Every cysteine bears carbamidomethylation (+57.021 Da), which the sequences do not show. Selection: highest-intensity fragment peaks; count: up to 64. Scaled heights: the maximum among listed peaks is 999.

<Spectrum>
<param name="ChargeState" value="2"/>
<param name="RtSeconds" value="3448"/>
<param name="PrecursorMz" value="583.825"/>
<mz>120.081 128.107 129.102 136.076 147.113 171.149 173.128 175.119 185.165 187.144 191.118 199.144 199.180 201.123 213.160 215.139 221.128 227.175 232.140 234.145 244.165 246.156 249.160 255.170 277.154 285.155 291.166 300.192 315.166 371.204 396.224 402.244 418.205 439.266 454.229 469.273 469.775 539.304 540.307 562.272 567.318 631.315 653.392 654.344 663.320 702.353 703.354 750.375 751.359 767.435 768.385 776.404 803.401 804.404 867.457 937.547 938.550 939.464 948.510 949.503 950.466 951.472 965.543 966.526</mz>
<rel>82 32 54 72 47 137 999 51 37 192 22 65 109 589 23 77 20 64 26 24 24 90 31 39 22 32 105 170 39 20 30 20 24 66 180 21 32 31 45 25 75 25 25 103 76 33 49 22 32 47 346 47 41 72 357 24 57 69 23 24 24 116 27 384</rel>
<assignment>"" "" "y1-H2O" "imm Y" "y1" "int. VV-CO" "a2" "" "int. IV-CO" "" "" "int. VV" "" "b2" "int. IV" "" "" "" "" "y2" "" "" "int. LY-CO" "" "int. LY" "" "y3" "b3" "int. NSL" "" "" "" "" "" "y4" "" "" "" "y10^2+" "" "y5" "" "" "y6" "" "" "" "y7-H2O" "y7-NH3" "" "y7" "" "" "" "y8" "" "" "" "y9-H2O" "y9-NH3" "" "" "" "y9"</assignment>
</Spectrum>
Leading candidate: SIVVNSLYGSK (confidence 0.99)
Chemical formula: C52H87N13O17; Monoisotopic mass: 1165.6343 Da; Share of listed intensity explained: 68%; Protein: Endoplasmic reticulum glucose-regulated protein (GRP94/endoplasmin), HSP90 family (A0A0F7SQF2); Protein's organism: Phaffia rhodozyma; Precursor neutral mass: 1165.635 Da
Probable co-eluting peptide: TLFTANVGDAR [z=2] - y1 175.119, b2 215.139, y2 246.156, y4 418.205, y6 631.315, y7 702.353, y8 803.401, y9 950.466

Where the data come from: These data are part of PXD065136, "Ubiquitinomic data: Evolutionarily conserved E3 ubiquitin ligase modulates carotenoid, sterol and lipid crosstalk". The material is from Phaffia rhodozyma. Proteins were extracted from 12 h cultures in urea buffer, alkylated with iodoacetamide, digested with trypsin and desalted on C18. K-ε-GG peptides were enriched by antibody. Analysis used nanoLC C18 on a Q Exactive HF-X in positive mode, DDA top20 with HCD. Experimental condition: strain: CBS 6938; genotype: wild type; material: cells; time: 12 h culture; extract: K-ε-GG ubiquitin remnant peptide enrichment. The digesting enzyme was trypsin. Precursors were fragmented using HCD; instrument: Q Exactive HF-X.